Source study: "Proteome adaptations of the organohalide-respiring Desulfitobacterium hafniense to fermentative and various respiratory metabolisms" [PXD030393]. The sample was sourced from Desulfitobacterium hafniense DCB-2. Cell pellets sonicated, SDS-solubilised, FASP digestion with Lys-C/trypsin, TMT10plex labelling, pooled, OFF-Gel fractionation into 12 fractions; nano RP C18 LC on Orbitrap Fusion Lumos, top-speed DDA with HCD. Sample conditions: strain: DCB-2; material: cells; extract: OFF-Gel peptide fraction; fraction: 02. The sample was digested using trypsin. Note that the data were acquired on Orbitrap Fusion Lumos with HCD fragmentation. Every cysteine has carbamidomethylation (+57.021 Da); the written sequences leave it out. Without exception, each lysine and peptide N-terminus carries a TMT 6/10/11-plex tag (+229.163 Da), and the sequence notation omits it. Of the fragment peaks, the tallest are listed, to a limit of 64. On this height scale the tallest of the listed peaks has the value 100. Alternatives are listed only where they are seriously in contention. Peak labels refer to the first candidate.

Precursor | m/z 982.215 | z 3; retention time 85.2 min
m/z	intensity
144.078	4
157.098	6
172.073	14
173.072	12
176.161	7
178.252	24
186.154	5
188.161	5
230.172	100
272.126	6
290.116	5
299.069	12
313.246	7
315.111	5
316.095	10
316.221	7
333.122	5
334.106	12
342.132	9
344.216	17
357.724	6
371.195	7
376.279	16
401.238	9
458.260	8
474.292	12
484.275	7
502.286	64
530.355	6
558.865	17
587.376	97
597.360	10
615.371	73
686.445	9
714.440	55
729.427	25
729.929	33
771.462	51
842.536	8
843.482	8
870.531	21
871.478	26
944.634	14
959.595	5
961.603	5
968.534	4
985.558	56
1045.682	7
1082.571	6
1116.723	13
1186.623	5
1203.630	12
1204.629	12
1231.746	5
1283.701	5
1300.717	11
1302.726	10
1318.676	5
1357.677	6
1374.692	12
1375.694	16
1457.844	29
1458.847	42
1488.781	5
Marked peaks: y1 = 376.28; y3 = 587.38; y4 = 944.63; y5 = 1045.68; y6 = 1116.72; y6^2 = 558.87; y7 = 1231.75; y9 = 1457.84; y9^2 = 729.43; b1 = 344.22; b2 = 401.24; b3 = 502.29; b4 = 615.37; b5 = 714.44; b6 = 771.46; b7 = 870.53; b8 = 985.56; b9 = 1203.63; b11 = 1374.69; b3-18 = 484.28; b4-18 = 597.36; b8-17 = 968.53; b11-17 = 1357.68; a1 = 316.22; a3 = 474.29; a5 = 686.45; a7 = 842.54; int. NG-28 = 144.08; int. VG = 157.10; int. NG = 172.07; int. GVD = 272.13; int. W(diox)N = 333.12; int. DW(diox) = 334.11; int. PED = 342.13; int. VGVD = 371.20; int. ATK = 530.36; int. PEDATK = 871.48; cleaved tag = 230.17; y9^2+i = 729.93; b9+i = 1204.63; b11+i = 1375.69; y9+i = 1458.85
ID: NGTIVGVDW(diox)NGIPEDATKPNK - 90%
PTMs: dioxidation on W9; Molecular formula: C121[13C]12H213N30[15N]3O41; Matched intensity: 85%; Bond coverage: 17 of 20; Source protein: Major membrane immunogen, membrane-anchored lipoprotein (Dhaf_1503, B8FP30); Organism: Desulfitobacterium hafniense; Observed mass: 2943.623 Da